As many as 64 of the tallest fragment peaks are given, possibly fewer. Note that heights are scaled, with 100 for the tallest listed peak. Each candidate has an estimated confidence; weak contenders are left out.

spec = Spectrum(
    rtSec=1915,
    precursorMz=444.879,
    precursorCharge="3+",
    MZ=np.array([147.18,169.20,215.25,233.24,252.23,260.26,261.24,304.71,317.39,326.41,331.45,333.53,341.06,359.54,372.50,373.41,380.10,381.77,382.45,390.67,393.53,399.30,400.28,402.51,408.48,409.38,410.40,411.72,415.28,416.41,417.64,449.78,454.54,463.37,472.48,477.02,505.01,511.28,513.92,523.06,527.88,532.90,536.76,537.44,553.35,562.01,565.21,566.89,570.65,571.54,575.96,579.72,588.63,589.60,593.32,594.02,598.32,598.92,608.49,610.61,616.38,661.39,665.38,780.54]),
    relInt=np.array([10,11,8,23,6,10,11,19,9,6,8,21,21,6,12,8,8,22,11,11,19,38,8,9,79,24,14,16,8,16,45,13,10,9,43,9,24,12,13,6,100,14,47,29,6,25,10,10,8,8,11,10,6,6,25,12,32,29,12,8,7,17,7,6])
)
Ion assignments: y1 +K (147.18), y2 +I (260.26), y3 +G (317.39), y5 +GH (511.28), y6 +P (608.49), y6(2+) (304.71), y7 +G (665.38), y7(2+) (333.53), y8 +S(+27.99) (780.54), y8(2+) (390.67), y9(2+) +Y (472.48), y10(2+) +E (536.76), y11(2+) +L (593.32), b4 (553.35), b7(2+) +S(+27.99)GP (411.72)
Top hit: M(+15.99)LEYS(+27.99)GPGHGIK - 90%
PTMs: oxidation on M1 and formylation on S5; Molecular formula: C58H89N15O19S; Intensity explained: 23%; Cleavages seen: 10 of 11; Observed mass: 1331.615 Da; Order taken from the database: G8-H9

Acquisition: The sample was prepared from Drosophila melanogaster. Conditions of this sample: strain: S2; material: cells, immunoprecipitated gel band. The peptides come from proteins digested with trypsin. Instrument: LTQ Orbitrap Elite (fragmentation by CID). Fragment m/z values are accurate only to about 0.5.